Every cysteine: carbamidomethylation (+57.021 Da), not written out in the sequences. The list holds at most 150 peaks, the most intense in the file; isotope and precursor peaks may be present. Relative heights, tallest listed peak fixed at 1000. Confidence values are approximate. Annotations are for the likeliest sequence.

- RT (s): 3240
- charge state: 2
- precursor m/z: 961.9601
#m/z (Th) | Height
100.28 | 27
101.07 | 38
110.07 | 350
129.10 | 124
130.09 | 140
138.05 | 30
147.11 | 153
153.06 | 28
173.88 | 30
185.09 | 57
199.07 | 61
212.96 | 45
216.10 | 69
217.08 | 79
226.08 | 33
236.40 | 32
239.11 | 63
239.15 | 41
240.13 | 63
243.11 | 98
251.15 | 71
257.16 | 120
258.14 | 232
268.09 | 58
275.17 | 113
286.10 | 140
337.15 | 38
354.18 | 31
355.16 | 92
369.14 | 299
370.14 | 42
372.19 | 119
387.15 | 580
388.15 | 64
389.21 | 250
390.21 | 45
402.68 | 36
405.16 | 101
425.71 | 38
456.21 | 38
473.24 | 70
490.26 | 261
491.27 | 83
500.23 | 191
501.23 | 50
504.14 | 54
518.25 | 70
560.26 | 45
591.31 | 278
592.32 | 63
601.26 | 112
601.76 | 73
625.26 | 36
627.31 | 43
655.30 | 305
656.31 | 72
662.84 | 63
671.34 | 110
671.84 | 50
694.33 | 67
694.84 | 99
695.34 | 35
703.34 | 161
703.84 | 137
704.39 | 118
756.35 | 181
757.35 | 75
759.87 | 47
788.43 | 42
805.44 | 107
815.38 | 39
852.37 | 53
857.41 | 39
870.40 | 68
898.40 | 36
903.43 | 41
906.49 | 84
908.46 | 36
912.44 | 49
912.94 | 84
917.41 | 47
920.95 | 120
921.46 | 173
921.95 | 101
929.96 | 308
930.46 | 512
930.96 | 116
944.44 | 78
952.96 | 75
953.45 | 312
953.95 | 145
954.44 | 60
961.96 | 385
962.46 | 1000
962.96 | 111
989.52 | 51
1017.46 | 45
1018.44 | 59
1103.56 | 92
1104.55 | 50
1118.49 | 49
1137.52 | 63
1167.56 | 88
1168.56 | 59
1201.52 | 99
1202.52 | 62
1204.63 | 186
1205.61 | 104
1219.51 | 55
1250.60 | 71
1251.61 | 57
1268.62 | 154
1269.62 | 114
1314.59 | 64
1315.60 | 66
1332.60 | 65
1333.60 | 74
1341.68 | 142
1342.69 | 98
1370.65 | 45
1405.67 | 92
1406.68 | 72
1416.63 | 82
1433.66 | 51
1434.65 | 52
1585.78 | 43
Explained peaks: b4-H2O 387.15; parent-CH4SO++ 13C 930.46; parent++ 961.96; immonium H 110.07; parent-NH3++ 953.45; parent-CH4SO++ 929.96; b6 655.30; y5 591.31; y4 490.26; y3 389.21; y2-NH3 258.14; b5-H2O 500.23; b7 756.35; y12++ 703.34; y11 1268.62; y1 147.11; y12-CH4SO 1341.68; b3-H2O 286.10; y1-NH3 130.09; y12++ 13C 703.84; y1-H2O 129.10; y2-H2O 257.16; y3-NH3 372.19; y6 704.39; parent-CH4SO++ 13C2 930.96; y11 13C 1269.62; y2 275.17; b11-H2O++ 601.26; y12-CH4SO++ 671.34; y7 805.44; b4 405.16; y12-H2O++ 13C 694.84; b11-H2O 1201.52; y12-CH4SO 13C 1342.69; internal-NQ 243.11; y10-CH4SO 1103.56; y12 1405.67; y10 1167.56; y8 906.49; y4 13C 491.27; b13-NH3 1416.63; b2 217.08; b7 13C 757.35; parent-H2O++ 952.96; b12 13C 1333.60; b11-H2O++ 13C 601.76; y12 13C 1406.68; b6 13C 656.31; internal-LH 251.15; y11-H2O 1250.60; b5 518.25; y4-NH3 473.24; internal-TN 216.10; b8 870.40; y12-H2O++ 694.33; b12-H2O 13C 1315.60; b12 1332.60; b4-H2O 13C 388.15; b12-H2O 1314.59; internal-HT 239.11; y5 13C 592.32; b11-H2O 13C 1202.52; b2-H2O 199.07; y10 13C 1168.56; y11-H2O 13C 1251.61; b13 13C 1434.65; b13 1433.66; y12-CH4SO++ 13C 671.84; b5-H2O 13C 501.23; b10 1118.49; y13++ 759.87; a6 627.31; immonium Q 101.07; y12-H2O++ 13C2 695.34
Peptide: (fo)-STSTLHTNM(ox)TTLTTNQK, probability 50%; S(fo)TSTLHTNM(ox)TTLTTNQK, probability 25%; ST(fo)STLHTNM(ox)TTLTTNQK, probability 15%
The peaks do not settle the modification site.
Observed mass: 1921.906 Da

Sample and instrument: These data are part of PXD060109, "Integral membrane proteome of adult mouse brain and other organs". Sample: Mus musculus. The digest was prepared with trypsin.